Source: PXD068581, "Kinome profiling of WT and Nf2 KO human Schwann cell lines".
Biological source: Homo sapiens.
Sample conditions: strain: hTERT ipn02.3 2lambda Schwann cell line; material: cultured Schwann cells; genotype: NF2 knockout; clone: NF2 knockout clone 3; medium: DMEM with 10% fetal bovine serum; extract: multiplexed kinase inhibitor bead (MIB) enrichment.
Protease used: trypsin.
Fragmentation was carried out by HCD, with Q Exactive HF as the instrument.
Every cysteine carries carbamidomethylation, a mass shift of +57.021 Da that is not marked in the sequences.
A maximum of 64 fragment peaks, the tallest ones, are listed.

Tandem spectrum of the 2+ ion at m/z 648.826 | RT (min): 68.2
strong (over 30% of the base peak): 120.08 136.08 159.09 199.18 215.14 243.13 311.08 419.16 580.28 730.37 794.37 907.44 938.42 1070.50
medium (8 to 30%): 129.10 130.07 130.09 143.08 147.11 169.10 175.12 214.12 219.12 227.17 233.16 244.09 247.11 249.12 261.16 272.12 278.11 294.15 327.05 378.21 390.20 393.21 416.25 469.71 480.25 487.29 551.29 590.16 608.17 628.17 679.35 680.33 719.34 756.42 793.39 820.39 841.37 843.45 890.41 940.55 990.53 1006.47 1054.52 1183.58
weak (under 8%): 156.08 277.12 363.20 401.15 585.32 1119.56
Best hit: IEFLNEASVM(ox)K
Match probability: 99%
Also possible: nothing close
PTMs: oxidation on M10; Calculated mass: 1295.6431 Da; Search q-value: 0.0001; Observed mass: 1295.637 Da
Peak labels: 120.08 imm(F) | 129.10 y1-H2O | 130.09 y1-NH3 | 147.11 y1 | 215.14 a2 | 243.13 b2 | 294.15 y2 | 390.20 b3 | 393.21 y3 | 416.25 y4-CH4SO | 480.25 y4 | 487.29 y5-CH4SO | 551.29 y5 | 680.33 y6 | 730.37 y7-CH4SO | 794.37 y7 | 843.45 y8-CH4SO | 990.53 y9-CH4SO | 1054.52 y9 | 1119.56 y10-CH4SO | 1183.58 y10
Probable second peptide in the scan: LLYNNVSNFGR (2+, m/z 648.84): 175.12 y1 | 227.17 b2 | 580.28 y5 | 679.35 y6 | 793.39 y7 | 907.44 y8 | 1070.50 y9